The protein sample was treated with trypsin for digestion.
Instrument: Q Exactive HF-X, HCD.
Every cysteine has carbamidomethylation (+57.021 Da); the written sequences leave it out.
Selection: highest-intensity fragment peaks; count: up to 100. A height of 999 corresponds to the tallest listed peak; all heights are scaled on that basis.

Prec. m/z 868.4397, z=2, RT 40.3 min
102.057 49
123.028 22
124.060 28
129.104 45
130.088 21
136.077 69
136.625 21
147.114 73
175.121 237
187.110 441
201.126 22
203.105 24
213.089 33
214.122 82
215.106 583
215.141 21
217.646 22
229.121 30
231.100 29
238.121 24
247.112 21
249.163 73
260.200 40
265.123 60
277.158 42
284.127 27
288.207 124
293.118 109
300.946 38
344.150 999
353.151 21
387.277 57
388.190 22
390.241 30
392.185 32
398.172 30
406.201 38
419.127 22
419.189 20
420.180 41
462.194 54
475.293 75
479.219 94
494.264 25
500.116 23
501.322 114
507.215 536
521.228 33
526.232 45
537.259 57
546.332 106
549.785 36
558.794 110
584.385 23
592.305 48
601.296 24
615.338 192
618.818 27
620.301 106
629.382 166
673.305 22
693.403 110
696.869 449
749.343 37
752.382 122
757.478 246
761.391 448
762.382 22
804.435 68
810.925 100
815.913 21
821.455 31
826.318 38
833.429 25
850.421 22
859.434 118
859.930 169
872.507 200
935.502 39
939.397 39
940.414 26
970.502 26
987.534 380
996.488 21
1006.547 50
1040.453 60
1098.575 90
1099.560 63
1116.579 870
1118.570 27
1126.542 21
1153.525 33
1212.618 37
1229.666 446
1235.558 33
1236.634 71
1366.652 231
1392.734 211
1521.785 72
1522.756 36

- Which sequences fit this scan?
  DVEYIEDDKQNVIR [high]

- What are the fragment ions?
  102.057 imm E | 136.077 imm Y | 175.121 y(1) | 187.110 a(2) | 201.126 internal VE-CO | 214.122 internal NV | 215.106 b(2) | 229.121 internal VE | 249.163 internal YI-CO | 265.123 internal EY-CO | 277.158 internal YI | 288.207 y(2) | 293.118 internal EY | 344.150 b(3) | 387.277 y(3) | 388.190 internal EYI-H2O | 392.185 internal VEY | 406.201 internal EYI | 479.219 a(4) | 501.322 y(4) | 507.215 b(4) | 521.228 internal YIED | 549.785 y(9)-H2O^2 | 558.794 y(9)^2 | 592.305 a(5) | 615.338 y(10)^2 | 620.301 b(5) | 629.382 y(5) | 696.869 y(11)^2 | 749.343 b(6) | 752.382 y(12)-H2O^2 | 757.478 y(6) | 761.391 y(12)^2 | 810.925 y(13)^2 | 859.434 precursor-H2O^2 | 859.930 precursor-NH3^2 | 872.507 y(7) | 970.502 y(8)-NH3 | 987.534 y(8) | 1098.575 y(9)-H2O | 1099.560 y(9)-NH3 | 1116.579 y(9) | 1229.666 y(10) | 1235.558 b(10) | 1392.734 y(11) | 1521.785 y(12)